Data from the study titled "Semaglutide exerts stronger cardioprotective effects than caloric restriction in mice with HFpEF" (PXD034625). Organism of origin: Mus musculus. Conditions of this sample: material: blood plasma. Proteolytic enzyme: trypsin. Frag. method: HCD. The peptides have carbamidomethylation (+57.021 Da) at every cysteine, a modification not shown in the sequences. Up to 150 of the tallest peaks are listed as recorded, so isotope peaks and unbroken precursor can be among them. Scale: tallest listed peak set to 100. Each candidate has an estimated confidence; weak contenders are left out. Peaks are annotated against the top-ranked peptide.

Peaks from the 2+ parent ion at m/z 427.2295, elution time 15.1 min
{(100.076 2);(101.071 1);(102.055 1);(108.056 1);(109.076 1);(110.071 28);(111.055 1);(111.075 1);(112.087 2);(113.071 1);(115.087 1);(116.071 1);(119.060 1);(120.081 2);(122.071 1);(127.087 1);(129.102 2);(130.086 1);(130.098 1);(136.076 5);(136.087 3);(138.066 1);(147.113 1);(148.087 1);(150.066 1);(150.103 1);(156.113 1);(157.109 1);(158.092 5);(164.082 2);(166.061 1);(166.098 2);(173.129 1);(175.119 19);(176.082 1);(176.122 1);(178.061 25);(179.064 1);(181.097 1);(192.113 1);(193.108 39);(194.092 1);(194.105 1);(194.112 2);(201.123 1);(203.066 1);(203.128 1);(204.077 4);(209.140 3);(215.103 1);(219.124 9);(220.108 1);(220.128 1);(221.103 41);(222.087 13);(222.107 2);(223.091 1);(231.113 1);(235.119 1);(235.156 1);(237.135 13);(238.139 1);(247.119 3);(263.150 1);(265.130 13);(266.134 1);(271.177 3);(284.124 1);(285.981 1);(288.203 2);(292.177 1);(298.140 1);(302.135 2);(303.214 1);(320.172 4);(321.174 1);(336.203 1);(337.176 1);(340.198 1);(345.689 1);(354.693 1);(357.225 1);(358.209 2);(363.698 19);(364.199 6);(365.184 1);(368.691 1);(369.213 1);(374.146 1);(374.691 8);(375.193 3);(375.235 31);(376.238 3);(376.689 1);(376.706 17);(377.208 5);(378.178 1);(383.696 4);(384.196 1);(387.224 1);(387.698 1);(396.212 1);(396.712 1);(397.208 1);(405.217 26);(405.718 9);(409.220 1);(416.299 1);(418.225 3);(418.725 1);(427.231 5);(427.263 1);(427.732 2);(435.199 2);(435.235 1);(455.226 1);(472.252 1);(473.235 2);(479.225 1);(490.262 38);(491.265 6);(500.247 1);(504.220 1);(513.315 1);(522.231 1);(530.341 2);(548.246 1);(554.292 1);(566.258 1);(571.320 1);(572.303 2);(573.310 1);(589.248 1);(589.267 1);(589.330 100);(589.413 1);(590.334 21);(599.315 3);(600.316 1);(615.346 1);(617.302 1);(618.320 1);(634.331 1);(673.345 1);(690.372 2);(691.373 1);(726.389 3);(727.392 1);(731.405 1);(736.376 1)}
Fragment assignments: 100.076 -> a1, 110.071 -> immonium H, 111.075 -> immonium H M+1, 112.087 -> immonium R-NH3, 157.109 -> y1-H2O, 158.092 -> y1-NH3, 173.129 -> int(SL-CO), 175.119 -> y1, 176.122 -> y1 M+1, 201.123 -> int(SL), 203.066 -> int(DS), 215.103 -> int(VD), 231.113 -> b4-H2O^2+, 237.135 -> a2, 238.139 -> a2 M+1, 247.119 -> b2-H2O, 265.130 -> b2, 266.134 -> b2 M+1, 271.177 -> y2-NH3, 284.124 -> int(VDS-H2O), 288.203 -> y2, 302.135 -> int(VDS), 336.203 -> a3, 354.693 -> y6-H2O^2+, 357.225 -> y3-H2O, 358.209 -> y3-NH3, 363.698 -> y6^2+, 364.199 -> y6^2+ M+1, 375.235 -> y3, 376.238 -> y3 M+1, 418.225 -> precursor-H2O^2+, 418.725 -> precursor-H2O^2+ M+1, 427.231 -> precursor^2+, 427.732 -> precursor^2+ M+1, 472.252 -> y4-H2O, 473.235 -> y4-NH3, 479.225 -> b4, 490.262 -> y4, 491.265 -> y4 M+1, 548.246 -> b5-H2O, 566.258 -> b5, 571.320 -> y5-H2O, 572.303 -> y5-NH3, 573.310 -> y5-NH3 M+1, 589.330 -> y5, 590.334 -> y5 M+1, 726.389 -> y6, 727.392 -> y6 M+1
Possible peptides: {"(+26)-THVDSLR": 0.90}
Modifications: an acetaldehyde adduct on the N-terminus | Error: -1.1 ppm | Cleavages seen: 6 of 6 | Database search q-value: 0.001 | Protein match: Apolipoprotein A-I (Apoa1, Q00623) | Protein positions: 177-183 | Taxon: Mus musculus | Precursor neutral mass: 852.444 Da | Stretches of unproven order: none